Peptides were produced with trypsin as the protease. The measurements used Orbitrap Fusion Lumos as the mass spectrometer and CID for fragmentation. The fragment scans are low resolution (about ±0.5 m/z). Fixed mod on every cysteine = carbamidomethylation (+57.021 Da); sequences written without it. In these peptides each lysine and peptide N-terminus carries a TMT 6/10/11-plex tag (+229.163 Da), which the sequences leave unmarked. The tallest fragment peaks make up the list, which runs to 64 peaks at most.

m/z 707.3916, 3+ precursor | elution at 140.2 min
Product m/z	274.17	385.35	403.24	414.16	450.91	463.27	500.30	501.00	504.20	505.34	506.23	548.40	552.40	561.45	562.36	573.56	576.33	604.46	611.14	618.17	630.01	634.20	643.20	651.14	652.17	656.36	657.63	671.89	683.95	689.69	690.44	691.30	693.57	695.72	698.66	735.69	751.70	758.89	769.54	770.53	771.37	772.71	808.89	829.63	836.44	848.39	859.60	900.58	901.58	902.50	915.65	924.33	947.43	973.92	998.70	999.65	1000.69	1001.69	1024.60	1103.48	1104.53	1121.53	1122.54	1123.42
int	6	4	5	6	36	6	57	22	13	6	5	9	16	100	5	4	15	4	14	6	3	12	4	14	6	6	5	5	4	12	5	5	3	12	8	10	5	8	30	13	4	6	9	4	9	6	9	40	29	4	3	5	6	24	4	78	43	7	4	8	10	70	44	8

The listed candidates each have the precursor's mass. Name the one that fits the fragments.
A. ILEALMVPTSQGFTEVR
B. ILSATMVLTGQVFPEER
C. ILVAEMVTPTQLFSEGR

Which one? A, ILEALMVPTSQGFTEVR. Matched b and y ion counts: 13 for A, 0 for B and 2 for C.

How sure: 99%
Peak labels:
| m/z | ion |
|---|---|
| 274.17 | y2 |
| 403.24 | y3 |
| 450.91 | b6++ |
| 500.30 | b7++ |
| 504.20 | y4 |
| 552.40 | y10-H2O++ |
| 561.45 | y10++ |
| 611.14 | y11++ |
| 656.36 | b4 |
| 690.44 | y6-H2O |
| 735.69 | b12++ |
| 769.54 | b5 |
| 770.53 | b5 isotope |
| 808.89 | b13++ |
| 836.44 | y7 |
| 859.60 | b14++ |
| 900.58 | b6 |
| 901.58 | b6 isotope |
| 973.92 | b16++ |
| 999.65 | b7 |
| 1000.69 | b7 isotope |
| 1024.60 | y9 |
| 1104.53 | y10-NH3 |
| 1121.53 | y10 |
| 1122.54 | y10 isotope |